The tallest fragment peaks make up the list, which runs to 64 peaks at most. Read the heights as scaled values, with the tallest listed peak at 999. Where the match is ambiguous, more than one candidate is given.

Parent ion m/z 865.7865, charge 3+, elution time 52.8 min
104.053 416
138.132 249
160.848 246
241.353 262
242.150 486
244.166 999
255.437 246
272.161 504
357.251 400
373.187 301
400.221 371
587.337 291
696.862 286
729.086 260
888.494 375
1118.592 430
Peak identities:
mz,ion
104.053,imm M
242.150,internal LQ
244.166,y2
272.161,b3
357.251,y3
400.221,b4
587.337,y5
888.494,y8
1118.592,y10
Candidate peptides:
  SALQFAASVAGLM[Oxidation]ITTEAMVTELPK 90%
Molecular formula: C114H191N27O37S2 | Theoretical neutral mass: 2594.3336 Da | Precursor mass error: +1.6 ppm | Bonds covered: 7 of 24 | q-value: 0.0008 | Taxon: Vibrio anguillarum | Precursor neutral mass: 2594.338 Da

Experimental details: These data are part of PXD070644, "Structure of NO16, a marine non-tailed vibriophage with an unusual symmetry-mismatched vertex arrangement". The study covers Vibrio anguillarum and Elsinorevirus NO16. The sample: material: SDS-PAGE gel band (60 kDa) of purified phage preparation; extract: in-gel trypsin digestion. Peptides were generated by digestion with trypsin. Instrument: Orbitrap Exploris 240 (fragmentation by HCD).